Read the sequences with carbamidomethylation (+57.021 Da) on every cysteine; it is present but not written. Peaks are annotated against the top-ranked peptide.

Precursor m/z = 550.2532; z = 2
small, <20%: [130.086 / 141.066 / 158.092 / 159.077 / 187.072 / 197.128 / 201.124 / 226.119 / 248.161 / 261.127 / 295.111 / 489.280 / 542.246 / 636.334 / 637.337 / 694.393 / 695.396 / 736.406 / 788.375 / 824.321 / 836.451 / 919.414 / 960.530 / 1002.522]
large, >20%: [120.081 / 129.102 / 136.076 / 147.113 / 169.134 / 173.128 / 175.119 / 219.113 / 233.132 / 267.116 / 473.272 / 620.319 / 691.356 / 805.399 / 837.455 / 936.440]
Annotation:
805.399 → y7
136.076 → imm(Y)
267.116 → a2
175.119 → y1
691.356 → y6
620.319 → y5
936.440 → y8
173.128 → int SL-28
788.375 → y7-17
489.280 → y4
295.111 → b2
158.092 → y1-17
201.124 → int SL
919.414 → y8-17
Top candidate: YMNAMNSLR - 99%
Modified residues: none; Monoisotopic mass: 1098.4950 Da; Precursor error: -2.9 ppm; Matched intensity: 49%; Bond coverage: 6 of 8; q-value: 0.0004; Observed mass: 1098.492 Da; Peptide ends: one end was not made by the enzyme; Order taken from the database: N6-L8

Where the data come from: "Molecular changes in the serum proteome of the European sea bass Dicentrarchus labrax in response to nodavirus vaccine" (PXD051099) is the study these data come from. The sample is from Dicentrarchus labrax. The study characterises the serum proteome of European sea bass by shotgun proteomics and compares serum from fish vaccinated against red-spotted grouper nervous necrosis nodavirus (RGNNV) with serum from unvaccinated fish. The sample: material: blood serum. The protease used was trypsin. Instrument for these spectra: Orbitrap Exploris 480.